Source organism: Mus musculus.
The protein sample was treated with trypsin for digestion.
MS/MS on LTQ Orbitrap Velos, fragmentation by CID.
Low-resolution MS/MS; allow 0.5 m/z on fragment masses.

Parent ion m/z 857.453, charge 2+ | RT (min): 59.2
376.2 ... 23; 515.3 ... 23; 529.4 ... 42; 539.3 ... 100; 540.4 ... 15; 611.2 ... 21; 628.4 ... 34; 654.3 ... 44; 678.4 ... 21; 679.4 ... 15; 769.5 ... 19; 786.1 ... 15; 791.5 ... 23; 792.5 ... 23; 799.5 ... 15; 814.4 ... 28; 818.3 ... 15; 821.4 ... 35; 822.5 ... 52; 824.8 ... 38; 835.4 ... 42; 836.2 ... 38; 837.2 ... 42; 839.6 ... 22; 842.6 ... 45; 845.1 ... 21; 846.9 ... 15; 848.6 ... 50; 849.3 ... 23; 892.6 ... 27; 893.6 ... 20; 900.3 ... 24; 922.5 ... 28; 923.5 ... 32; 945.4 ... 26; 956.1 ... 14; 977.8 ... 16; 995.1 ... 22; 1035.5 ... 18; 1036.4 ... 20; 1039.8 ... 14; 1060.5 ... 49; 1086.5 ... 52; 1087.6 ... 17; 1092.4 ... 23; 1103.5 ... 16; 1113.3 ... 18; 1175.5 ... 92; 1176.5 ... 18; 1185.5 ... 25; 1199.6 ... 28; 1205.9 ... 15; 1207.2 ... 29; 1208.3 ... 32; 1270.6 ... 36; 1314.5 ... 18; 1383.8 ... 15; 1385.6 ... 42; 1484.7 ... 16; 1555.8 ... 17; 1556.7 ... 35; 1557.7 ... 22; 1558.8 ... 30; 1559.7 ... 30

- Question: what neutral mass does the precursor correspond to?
  1712.891 Da, i.e. (m/z − 1.00728) × 2.

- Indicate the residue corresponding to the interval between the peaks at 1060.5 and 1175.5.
  A gap of 115.0 fits aspartate (D), residue mass 115.0.

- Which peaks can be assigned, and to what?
  539.3 [y2], 1175.5 [b8], 1086.5 [y6], 848.6 [prec-H2O++], 1060.5 [b7], 654.3 [y3], 529.4 [b3], 1385.6 [y9], 628.4 [b4], 814.4 [b5], 945.4 [b6], 1185.5 [y7], 900.3 [y5], 376.2 [y1], 1176.5 [b8 isotope], 1314.5 [y8], 1087.6 [y6 isotope], 540.4 [y2 isotope]

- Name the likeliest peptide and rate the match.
  [+229.1629]-VAEVWMDDYK[+229.1629]
Est. probability: 0.99

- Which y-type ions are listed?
  y1, y2, y3, y5, y6, y7, y8 and y9.